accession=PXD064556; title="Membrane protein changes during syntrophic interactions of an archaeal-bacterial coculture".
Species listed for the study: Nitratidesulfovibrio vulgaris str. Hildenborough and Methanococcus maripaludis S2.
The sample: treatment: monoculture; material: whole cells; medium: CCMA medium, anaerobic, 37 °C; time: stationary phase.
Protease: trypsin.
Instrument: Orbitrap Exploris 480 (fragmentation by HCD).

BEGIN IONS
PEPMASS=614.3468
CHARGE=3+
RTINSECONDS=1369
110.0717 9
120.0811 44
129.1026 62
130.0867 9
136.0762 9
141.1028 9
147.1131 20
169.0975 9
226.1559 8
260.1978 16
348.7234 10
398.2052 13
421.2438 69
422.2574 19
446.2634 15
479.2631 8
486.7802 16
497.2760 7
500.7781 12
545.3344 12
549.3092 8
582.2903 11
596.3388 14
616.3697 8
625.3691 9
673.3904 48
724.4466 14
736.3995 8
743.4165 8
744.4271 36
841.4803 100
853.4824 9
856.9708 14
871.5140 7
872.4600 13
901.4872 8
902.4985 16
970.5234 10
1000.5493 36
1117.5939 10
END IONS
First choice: KPGDKVVFEPAGAVGEIK (99%)
Elemental formula: C84H137N21O25 | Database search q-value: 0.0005 | Protein's organism: Methanococcus maripaludis | Observed mass: 1840.019 Da | Termini: one end was not made by the enzyme | Residues whose order the peaks leave open: G3-D4, K5-V6, G15-E16
Assignments: y1 = 147.1131 | y2 = 260.1978 | y4 = 446.2634 | y5 = 545.3344 | y6 = 616.3697 | y7 = 673.3904 | y8 = 744.4271 | y9 = 841.4803 | y9^2 = 421.2438 | y10 = 970.5234 | y11 = 1117.5939 | y17^2 = 856.9708 | b2 = 226.1559 | b4 = 398.2052 | b6 = 625.3691 | b8 = 871.5140 | b9 = 1000.5493 | b9^2 = 500.7781 | b10^2 = 549.3092 | y1-H2O = 129.1026 | y1-NH3 = 130.0867 | int PA-CO = 141.1028 | int PA = 169.0975 | int PGDKV = 497.2760 | int PGDKVV = 596.3388 | imm. F = 120.0811